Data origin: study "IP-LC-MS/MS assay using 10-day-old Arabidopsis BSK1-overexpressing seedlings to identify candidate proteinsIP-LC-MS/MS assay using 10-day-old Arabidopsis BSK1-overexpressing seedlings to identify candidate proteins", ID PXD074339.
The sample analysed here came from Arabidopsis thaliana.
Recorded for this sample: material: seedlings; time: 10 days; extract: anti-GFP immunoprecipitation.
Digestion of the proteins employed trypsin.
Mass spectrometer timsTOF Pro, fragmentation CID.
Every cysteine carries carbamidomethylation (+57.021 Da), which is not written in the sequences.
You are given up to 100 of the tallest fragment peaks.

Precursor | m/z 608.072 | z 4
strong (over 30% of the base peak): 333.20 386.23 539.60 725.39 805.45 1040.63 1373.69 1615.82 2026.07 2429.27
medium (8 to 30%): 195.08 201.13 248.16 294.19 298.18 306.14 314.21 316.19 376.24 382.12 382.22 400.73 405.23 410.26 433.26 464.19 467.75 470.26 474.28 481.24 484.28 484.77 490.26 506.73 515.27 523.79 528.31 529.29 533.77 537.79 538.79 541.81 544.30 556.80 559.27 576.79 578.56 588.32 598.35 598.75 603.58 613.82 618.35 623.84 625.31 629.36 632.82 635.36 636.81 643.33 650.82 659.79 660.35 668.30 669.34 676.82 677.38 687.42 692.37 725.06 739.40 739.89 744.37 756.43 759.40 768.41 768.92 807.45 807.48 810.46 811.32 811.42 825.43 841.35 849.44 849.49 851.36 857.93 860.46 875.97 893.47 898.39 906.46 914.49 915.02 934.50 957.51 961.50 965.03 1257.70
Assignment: AGKFPTLVSHQESLESKVNETK
Probability correct: 90%
PTMs: none
Formula: C106H173N29O36
Monoisotopic mass: 2428.2598 Da
Share of listed intensity explained: 26%
Fragment ions: 248.16 is y2; 386.23 is b4-H2O; 467.75 is y8^2+; 603.58 is p-H2O^4+; 725.06 is y19^3+; 739.40 is b14-H2O^2+; 739.89 is b14-NH3^2+; 805.45 is y7; 849.44 is y15-NH3^2+; 857.93 is y15^2+; 914.49 is y16^2+; 934.50 is y8; 961.50 is b18-NH3^2+; 965.03 is y17^2+; 1373.69 is y12-H2O; 1615.82 is y14; 2026.07 is y18